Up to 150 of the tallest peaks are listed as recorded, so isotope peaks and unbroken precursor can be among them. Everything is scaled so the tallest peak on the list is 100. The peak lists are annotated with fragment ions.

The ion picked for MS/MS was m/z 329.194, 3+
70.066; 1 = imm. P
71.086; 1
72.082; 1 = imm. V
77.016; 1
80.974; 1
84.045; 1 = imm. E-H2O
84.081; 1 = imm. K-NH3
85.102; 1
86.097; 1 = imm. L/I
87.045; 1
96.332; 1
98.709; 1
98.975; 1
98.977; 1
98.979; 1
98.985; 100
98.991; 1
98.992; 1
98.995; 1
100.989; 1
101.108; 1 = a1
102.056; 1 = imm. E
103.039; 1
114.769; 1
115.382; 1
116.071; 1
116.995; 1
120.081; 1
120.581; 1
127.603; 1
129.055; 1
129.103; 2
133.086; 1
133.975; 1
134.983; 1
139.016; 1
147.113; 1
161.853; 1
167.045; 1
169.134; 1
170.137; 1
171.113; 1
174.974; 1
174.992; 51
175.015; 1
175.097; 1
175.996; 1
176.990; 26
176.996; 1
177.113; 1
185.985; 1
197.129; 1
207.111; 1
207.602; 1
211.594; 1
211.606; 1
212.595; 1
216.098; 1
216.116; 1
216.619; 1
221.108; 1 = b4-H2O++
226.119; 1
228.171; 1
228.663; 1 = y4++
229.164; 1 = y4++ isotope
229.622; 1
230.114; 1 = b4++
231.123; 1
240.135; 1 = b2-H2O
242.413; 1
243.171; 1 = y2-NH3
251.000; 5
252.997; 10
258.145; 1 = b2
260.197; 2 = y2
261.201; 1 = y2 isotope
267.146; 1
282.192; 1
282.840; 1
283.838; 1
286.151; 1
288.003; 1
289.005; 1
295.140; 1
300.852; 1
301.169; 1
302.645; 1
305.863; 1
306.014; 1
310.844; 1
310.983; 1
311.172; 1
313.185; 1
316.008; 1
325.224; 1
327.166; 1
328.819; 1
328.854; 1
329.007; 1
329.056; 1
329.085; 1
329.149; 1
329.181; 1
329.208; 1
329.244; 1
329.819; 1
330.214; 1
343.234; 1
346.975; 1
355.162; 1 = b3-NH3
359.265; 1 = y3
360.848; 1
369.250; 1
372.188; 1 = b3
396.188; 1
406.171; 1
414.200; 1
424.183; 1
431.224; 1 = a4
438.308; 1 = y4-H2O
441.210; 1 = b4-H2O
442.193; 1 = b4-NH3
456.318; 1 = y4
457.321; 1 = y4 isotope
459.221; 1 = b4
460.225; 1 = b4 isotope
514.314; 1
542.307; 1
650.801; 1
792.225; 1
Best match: KENSAPVKL [0.90]
Monoisotopic mass: 984.5604 Da
Backbone bonds with an ion: 6 of 8
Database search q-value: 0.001
Protein: Peripheral plasma membrane protein CASK (CASK, O14936)
Location: 152-160
Organism: Homo sapiens
Residues the ladder does not order: K1-E2, K8-L9

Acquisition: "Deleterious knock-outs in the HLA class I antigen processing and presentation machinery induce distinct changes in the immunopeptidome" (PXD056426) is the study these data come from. Species: Homo sapiens. Sample conditions: strain: HAP1; material: cultured cells; extract: HLA class I immunopeptides (W6/32 immunoprecipitation). Digestion protocol: none (no protease). Tandem mass spectra were obtained on Q Exactive HF by means of HCD fragmentation.